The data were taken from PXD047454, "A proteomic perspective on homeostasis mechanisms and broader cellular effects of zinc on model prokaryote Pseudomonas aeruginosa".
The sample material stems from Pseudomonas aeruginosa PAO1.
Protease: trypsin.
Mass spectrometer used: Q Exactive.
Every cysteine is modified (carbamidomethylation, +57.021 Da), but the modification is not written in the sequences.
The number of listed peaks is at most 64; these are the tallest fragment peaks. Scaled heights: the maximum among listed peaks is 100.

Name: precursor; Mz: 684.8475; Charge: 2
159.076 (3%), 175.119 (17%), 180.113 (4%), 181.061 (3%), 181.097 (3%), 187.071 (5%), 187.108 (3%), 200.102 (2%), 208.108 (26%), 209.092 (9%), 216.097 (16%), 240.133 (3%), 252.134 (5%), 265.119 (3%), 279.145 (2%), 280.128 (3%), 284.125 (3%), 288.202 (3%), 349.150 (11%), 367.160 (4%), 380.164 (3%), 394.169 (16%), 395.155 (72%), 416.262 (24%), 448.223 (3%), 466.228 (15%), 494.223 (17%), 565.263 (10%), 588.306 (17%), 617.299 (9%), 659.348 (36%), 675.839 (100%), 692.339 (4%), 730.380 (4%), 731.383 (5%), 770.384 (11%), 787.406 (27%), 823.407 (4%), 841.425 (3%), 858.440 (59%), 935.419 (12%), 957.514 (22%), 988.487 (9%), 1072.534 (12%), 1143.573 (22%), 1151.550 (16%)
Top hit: QPADVAQAGDQIR
Match confidence: 99%
PTMs: none | Chemical formula: C56H93N19O21 | Calculated mass: 1367.6793 Da | Precursor mass error: +0.8 ppm | From protein: Penicillin-binding protein 1A (mrcA, Q07806) | Protein's organism: Pseudomonas aeruginosa | Order not shown by the fragments: Q1-P2, G9-D10
Identified fragments:
int AD-CO 159.076
y(1)+ 175.119
int AD 187.071
int AQ 200.102
b(2)-H2O+ 208.108
b(2)-NH3+ 209.092
b(3)-H2O+ 279.145
b(3)-NH3+ 280.128
int PAD 284.125
y(2)+ 288.202
b(4)-H2O+ 394.169
b(4)-NH3+ 395.155
y(3)+ 416.262
b(5)-NH3+ 494.223
b(6)-NH3+ 565.263
y(5)+ 588.306
y(6)+ 659.348
precursor-H2O++ 675.839
b(7)-H2O+ 692.339
y(7)-NH3+ 770.384
y(7)+ 787.406
y(8)-NH3+ 841.425
y(8)+ 858.440
b(10)-H2O+ 935.419
y(9)+ 957.514
y(10)+ 1072.534
y(11)+ 1143.573